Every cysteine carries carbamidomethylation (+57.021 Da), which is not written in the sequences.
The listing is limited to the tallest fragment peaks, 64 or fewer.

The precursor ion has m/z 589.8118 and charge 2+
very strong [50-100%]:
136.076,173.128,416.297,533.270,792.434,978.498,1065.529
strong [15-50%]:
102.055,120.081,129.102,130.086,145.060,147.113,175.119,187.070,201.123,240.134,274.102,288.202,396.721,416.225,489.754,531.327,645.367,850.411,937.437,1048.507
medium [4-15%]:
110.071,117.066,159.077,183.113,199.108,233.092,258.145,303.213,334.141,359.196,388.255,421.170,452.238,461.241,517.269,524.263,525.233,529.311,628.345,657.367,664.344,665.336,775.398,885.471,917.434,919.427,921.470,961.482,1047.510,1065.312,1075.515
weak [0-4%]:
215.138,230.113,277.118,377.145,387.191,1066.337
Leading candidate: ISGEFNDLRK, firm
Molecular formula: C51H83N15O17
Precursor mass error: -0.1 ppm
Backbone bonds with an ion: 9 of 9
Protein: 2,4-dienoyl-CoA reductase [(3E)-enoyl-CoA-producing], mitochondrial (DECR1, Q16698)
Residues whose order the peaks leave open: none
Peak assignments: {"102.055": "immonium E", "117.066": "internal-SG-CO", "120.081": "immonium F", "129.102": "y1-H2O", "130.086": "y1-NH3", "145.060": "internal-SG", "147.113": "y1", "159.077": "internal-GE-CO", "173.128": "a2", "183.113": "b2-H2O", "187.070": "internal-GE", "201.123": "b2", "240.134": "b3-H2O", "258.145": "b3", "274.102": "internal-SGE", "277.118": "internal-EF", "303.213": "y2", "334.141": "internal-GEF", "377.145": "internal-FND", "387.191": "b4", "396.721": "y6^2", "416.297": "y3", "421.170": "internal-SGEF", "452.238": "y7-H2O^2", "461.241": "y7^2", "489.754": "y8^2", "524.263": "y9-H2O^2", "531.327": "y4", "533.270": "y9^2", "628.345": "y5-NH3", "645.367": "y5", "792.434": "y6", "921.470": "y7", "978.498": "y8", "1048.507": "y9-NH3", "1065.529": "y9"}

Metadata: Sample species: Homo sapiens. Recorded for this sample: run type: fraction series; strain: MHCC97H; material: cells; health: hepatocellular carcinoma; method: Q Exactive, data-dependent LC-MS/MS. Dissociation method: HCD.